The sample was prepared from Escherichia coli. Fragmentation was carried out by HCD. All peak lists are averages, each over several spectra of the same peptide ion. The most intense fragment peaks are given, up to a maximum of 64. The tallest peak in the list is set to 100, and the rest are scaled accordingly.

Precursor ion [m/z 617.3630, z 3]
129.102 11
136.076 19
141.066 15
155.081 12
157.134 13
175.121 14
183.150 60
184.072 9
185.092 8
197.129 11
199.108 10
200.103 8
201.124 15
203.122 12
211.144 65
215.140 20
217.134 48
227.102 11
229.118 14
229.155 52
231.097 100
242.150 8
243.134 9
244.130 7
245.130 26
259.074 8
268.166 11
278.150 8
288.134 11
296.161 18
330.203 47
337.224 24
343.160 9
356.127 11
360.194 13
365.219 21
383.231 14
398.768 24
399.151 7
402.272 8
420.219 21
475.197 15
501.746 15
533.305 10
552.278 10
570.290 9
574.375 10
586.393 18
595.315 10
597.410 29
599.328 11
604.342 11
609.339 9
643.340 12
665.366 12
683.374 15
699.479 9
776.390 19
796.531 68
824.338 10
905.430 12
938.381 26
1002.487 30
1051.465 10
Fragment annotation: y4 (402.272); y6 +AI (586.393); y7 +L (699.479); y8 +P (796.531); y8^2 (398.768); b2 +EL (243.134); b5 +AQQ (570.290); b6 +L (683.374); y1-H2O (129.102); b3-H2O (296.161); b5-H2O (552.278); b6-H2O (665.366); a2 (215.140)
Rank 1: ELAQQLVNSAPLAIAALK [high]
Modifications: none
Calculated monoisotopic mass: 1849.0673 Da
Cleavages seen: 7 of 17
Protein match: Carnitinyl-CoA dehydratase (caiD, P31551)
Location: 191-208
Protein's organism: Escherichia coli
Order not fixed by the main ion series: E1-L2, A3-Q5, V7-A10, A13-I14, A15-K18